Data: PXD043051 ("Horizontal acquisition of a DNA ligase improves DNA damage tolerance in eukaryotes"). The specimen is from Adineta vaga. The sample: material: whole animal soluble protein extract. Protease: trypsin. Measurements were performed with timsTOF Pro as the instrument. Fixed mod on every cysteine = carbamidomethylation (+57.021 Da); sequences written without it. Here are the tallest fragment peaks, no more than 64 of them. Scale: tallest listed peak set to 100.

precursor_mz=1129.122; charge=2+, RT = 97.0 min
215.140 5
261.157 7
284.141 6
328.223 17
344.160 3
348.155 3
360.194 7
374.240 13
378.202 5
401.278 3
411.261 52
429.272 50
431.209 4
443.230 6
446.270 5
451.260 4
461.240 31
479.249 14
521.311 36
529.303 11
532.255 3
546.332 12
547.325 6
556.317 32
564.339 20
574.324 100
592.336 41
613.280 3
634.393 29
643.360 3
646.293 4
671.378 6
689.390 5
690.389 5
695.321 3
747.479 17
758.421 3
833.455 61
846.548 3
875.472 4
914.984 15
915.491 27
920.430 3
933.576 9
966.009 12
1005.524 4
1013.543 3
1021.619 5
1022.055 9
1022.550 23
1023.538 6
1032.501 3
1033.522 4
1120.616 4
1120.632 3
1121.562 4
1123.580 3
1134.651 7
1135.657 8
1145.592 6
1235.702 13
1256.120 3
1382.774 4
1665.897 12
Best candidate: TIITYPWFTNSSVILFLNK 99%
Bond coverage: 15 of 18; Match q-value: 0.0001; Precursor neutral mass: 2256.229 Da
Annotation: y2 at 261.157, y3 at 374.240, y4 at 521.311, y5 at 634.393, y6 at 747.479, y7 at 846.548, y8 at 933.576, y10 at 1134.651, y11 at 1235.702, y12 at 1382.774, y14 at 1665.897, y14^2+ at 833.455, y15^2+ at 914.984, y17^2+ at 1022.055, b2 at 215.140, b3 at 328.223, b4 at 429.272, b5 at 592.336, b6 at 689.390, b7 at 875.472, b8 at 1022.550, b9 at 1123.580, y17-17^2+ at 1013.543, b4-18 at 411.261, b5-18 at 574.324, b6-18 at 671.378, a4 at 401.278, a5 at 564.339, parent-17^2+ at 1120.616, int(PW) at 284.141, int(ITY-18) at 360.194, int(ITY) at 378.202, int(PWF) at 431.209, int(PWFT) at 532.255, y15^2+ iso1 at 915.491, y10 iso1 at 1135.657